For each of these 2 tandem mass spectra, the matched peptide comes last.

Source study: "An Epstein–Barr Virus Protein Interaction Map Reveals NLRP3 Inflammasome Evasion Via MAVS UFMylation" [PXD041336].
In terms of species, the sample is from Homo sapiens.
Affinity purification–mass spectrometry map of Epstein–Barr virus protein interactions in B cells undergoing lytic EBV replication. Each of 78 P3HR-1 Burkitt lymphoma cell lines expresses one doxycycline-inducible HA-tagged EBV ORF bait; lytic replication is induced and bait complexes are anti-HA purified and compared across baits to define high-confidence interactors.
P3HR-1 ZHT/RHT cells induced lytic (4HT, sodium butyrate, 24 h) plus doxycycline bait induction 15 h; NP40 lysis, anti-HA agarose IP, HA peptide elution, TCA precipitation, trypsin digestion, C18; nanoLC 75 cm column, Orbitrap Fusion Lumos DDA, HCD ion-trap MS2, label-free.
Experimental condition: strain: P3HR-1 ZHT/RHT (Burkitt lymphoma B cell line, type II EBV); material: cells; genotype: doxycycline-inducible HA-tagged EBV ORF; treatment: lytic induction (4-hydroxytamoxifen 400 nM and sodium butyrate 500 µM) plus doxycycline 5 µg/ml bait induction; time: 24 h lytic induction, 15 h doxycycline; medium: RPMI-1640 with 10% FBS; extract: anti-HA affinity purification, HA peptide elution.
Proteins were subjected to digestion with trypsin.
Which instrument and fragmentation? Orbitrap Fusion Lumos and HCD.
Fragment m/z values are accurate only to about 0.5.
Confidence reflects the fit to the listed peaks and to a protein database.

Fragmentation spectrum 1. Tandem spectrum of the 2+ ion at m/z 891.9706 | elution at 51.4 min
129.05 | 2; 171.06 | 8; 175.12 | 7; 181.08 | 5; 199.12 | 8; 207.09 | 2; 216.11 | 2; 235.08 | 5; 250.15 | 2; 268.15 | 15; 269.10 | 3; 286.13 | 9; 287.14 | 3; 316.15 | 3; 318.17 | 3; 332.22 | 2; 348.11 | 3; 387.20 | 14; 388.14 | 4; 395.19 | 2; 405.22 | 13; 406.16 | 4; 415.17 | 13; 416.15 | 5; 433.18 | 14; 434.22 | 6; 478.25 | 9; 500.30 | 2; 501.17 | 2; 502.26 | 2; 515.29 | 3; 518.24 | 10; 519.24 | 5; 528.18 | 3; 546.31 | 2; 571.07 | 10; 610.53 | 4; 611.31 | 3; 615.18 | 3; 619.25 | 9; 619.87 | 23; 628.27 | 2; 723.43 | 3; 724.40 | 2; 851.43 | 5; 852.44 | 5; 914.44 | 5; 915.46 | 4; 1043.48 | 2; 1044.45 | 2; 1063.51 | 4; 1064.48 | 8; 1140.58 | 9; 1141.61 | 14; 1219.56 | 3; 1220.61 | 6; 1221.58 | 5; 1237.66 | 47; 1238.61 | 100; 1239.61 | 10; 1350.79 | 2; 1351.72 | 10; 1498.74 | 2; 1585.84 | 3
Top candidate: PTSFLPPEASQLKPDR, near certain, 99%
Modified residues: none; Molecular formula: C80H127N21O25; Error: -2.6 ppm; Share of listed intensity explained: 49%; Cleavages seen: 11 of 15; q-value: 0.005; Species: Homo sapiens; Measured neutral mass: 1781.927 Da; Order not fixed by the main ion series: P1-T2, A9-Q11, P14-D15
Peaks accounted for:
- a2, 171.06
- y1, 175.12
- b2-H2O, 181.08
- b2, 199.12
- b3-H2O, 268.15
- b3, 286.13
- y3, 387.20
- y3 isotope, 388.14
- a4, 405.22
- b4-H2O, 415.17
- b4, 433.18
- b4 isotope, 434.22
- y4, 515.29
- a5, 518.24
- b5-H2O, 528.18
- b5, 546.31
- y10 2+, 571.07
- y11 2+, 619.25
- y5, 628.27
- b8-H2O, 851.43
- b8-NH3, 852.44
- y8, 914.44
- y9, 1043.48
- y10, 1140.58
- y11-H2O, 1219.56
- y11-NH3, 1220.61
- y11-NH3 isotope, 1221.58
- y11, 1237.66
- y12, 1350.79

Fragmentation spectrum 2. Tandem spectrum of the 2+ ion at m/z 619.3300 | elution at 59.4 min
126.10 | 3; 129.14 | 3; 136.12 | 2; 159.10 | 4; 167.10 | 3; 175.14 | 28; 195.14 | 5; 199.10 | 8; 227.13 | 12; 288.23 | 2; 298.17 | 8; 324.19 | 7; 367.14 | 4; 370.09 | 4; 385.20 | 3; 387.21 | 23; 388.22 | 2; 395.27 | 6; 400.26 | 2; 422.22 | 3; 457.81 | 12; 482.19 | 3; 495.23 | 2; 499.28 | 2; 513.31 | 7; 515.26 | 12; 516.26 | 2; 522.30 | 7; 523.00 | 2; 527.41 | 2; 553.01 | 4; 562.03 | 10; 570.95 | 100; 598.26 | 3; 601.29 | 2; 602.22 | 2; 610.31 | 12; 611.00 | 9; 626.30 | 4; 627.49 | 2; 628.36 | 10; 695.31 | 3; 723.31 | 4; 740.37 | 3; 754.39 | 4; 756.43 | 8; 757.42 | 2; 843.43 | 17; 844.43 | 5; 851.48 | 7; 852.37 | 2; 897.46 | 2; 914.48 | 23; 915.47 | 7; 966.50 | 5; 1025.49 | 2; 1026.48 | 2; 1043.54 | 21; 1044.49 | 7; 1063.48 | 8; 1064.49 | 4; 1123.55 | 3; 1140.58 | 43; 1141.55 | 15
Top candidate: PPEASQLKPDR, near certain, 99%
Modified residues: none; Molecular formula: C53H88N16O18; Error: -0.6 ppm; Share of listed intensity explained: 78%; Cleavages seen: 9 of 10; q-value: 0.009; Species: Homo sapiens; Measured neutral mass: 1236.645 Da; Order not fixed by the main ion series: P9-D10
Peaks accounted for:
- a2, 167.10
- y1, 175.14
- b2, 195.14
- b3, 324.19
- a4, 367.14
- y3, 387.21
- y3 isotope, 388.22
- b4, 395.27
- y7 2+, 422.22
- y8 2+, 457.81
- b5, 482.19
- y4, 515.26
- y4 isotope, 516.26
- y9 2+, 522.30
- y10-H2O 2+, 562.03
- y10 2+, 570.95
- y5, 628.36
- b7, 723.31
- y6, 756.43
- y6 isotope, 757.42
- y7, 843.43
- y7 isotope, 844.43
- b8, 851.48
- b8 isotope, 852.37
- y8-NH3, 897.46
- y8, 914.48
- y8 isotope, 915.47
- y9-H2O, 1025.49
- y9-NH3, 1026.48
- y9, 1043.54
- y9 isotope, 1044.49
- b10, 1063.48
- b10 isotope, 1064.49
- y10-NH3, 1123.55
- y10, 1140.58
- y10 isotope, 1141.55